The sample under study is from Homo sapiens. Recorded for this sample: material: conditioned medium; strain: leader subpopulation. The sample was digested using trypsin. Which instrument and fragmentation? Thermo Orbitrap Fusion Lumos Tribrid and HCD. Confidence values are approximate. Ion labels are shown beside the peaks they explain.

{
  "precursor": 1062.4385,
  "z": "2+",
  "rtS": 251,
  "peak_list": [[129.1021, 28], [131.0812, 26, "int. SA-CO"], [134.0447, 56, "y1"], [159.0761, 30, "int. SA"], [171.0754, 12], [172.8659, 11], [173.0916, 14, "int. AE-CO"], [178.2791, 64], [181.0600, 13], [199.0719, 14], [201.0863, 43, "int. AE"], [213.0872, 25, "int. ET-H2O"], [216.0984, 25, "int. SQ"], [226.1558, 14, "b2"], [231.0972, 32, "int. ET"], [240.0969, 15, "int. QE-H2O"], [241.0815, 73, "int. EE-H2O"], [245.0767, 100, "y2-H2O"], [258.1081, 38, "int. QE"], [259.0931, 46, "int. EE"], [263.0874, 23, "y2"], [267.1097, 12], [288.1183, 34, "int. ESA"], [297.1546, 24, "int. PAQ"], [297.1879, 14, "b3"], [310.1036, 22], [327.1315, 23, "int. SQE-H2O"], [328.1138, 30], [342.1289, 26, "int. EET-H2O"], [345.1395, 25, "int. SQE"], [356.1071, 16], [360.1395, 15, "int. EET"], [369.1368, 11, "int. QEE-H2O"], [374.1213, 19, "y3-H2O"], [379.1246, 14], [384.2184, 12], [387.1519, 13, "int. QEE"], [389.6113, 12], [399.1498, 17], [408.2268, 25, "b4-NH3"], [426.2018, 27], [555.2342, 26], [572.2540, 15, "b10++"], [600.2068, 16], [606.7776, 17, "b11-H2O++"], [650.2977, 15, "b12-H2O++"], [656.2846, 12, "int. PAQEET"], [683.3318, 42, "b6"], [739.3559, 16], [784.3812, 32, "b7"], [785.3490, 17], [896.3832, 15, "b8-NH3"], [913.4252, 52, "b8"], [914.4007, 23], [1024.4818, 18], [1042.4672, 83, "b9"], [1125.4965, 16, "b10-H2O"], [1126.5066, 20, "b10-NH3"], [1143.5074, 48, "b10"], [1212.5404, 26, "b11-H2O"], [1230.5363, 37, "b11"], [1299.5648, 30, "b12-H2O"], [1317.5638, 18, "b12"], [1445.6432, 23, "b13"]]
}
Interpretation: KPAQEETEETSSQESAEED - 0.99
Modifications: none; Elemental formula: C83H130N22O43; Precursor mass error: -1.8 ppm